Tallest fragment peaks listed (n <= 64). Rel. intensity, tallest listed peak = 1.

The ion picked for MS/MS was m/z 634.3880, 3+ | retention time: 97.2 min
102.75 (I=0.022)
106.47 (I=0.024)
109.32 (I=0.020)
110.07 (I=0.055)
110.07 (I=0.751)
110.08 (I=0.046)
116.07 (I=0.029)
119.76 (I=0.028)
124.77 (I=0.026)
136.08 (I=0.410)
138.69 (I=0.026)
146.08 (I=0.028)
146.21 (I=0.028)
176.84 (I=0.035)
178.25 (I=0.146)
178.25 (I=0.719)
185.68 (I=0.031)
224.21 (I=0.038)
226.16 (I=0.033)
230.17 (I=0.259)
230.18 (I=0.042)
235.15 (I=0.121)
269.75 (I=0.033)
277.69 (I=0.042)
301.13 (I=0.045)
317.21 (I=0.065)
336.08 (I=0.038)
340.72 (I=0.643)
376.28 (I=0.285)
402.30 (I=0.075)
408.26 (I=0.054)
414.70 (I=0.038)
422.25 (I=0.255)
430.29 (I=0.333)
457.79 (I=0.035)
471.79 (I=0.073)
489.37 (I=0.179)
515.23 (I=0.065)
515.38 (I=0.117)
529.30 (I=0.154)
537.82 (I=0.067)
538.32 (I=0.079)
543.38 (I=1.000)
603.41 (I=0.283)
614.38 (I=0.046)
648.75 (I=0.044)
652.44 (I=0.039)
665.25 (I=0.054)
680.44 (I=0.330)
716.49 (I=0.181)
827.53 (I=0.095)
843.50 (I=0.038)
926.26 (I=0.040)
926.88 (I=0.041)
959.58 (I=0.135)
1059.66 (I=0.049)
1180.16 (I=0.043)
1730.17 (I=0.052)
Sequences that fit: {"[+229.1629]-SLIHYVDQINLK[+229.1629]": 0.99}
Chemical formula: C82[13C]8H147N19[15N]2O23
Theoretical neutral mass: 1900.1188 Da
Share of listed intensity explained: 72%
Cleavages seen: 11 of 11
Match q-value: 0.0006
Observed mass: 1900.142 Da
Order taken from the database: none
Ions assigned:
Imm-H	110.07
Imm-Y	136.08
intact tag	230.17
int HY	301.13
b1	317.21
b4++	340.72
y1	376.28
a2	402.30
b5++	422.25
b2	430.29
b6++	471.79
y2	489.37
int HYVD	515.23
a3	515.38
b7++	529.30
b3	543.38
y3	603.41
a4	652.44
b4	680.44
y4	716.49
y5-NH3	827.53
b5	843.50
y6	959.58

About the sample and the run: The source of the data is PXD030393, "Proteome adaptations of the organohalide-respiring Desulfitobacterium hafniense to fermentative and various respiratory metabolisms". Sample: Desulfitobacterium hafniense DCB-2. Recorded for this sample: strain: DCB-2; material: cells; extract: OFF-Gel peptide fraction; fraction: 09. Proteins were proteolysed with trypsin. The instrument was Orbitrap Fusion Lumos, and the fragmentation method was HCD.